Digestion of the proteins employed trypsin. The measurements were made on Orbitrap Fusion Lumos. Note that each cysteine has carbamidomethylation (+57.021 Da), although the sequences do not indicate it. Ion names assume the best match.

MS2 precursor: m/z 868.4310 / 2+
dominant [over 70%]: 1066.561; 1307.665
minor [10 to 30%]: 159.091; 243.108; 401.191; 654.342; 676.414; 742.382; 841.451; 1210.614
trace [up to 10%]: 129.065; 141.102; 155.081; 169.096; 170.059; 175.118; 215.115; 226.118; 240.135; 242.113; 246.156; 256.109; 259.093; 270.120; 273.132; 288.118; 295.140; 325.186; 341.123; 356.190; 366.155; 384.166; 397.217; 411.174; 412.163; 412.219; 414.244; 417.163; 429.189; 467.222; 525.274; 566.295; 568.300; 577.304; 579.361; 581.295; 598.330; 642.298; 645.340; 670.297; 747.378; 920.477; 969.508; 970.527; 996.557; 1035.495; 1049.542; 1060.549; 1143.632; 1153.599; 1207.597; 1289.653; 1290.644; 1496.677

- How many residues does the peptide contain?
  It contains 18 residues.

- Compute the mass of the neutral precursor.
  Taking the proton mass 1.00728 off the m/z and then multiplying by 2 gives 1734.847 Da.

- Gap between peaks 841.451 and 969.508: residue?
  Gap 128.057: glutamine (Q), residue mass 128.059.

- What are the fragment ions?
  175.118 is y1, 246.156 is y2, 414.244 is y4, 598.330 is y6, 742.382 is y8, 841.451 is y9, 969.508 is y10, 1066.561 is y11, 1153.599 is y12, 577.304 is y12 2+, 1210.614 is y13, 1307.665 is y14, 654.342 is y14 2+, 747.378 is y15 2+, 129.065 is b2, 243.108 is b3, 429.189 is b4, 670.297 is b7, 397.217 is y4-NH3, 1049.542 is y11-NH3, 525.274 is y11-NH3 2+, 568.300 is y12-H2O 2+, 1289.653 is y14-H2O, 1290.644 is y14-NH3, 411.174 is b4-H2O, 412.163 is b4-NH3, 215.115 is a3, 401.191 is a4, 642.298 is a7, 141.102 is internal PA-CO, 155.081 is internal PG, 169.096 is internal PA, 226.118 is internal PQ, 240.135 is internal PAA, 242.113 is internal PGS, 325.186 is internal PQV, 412.219 is internal SPQV, 467.222 is internal PGSPQ, 566.295 is internal PGSPQV, 159.091 is imm(W)

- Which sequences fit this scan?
  #1 AGNWPGSPQVSGPSPAAR: 99%

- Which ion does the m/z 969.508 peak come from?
  m/z: 969.508 | Ion: y10 | Description: the last 10 residues (QVSGPSPAAR), charge 1+

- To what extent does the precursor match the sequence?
  Calculation gives m/z 868.4292, hence an error of +2.1 ppm.

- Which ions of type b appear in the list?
  b2, b3, b4 and b7.

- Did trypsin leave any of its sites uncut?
  There are none.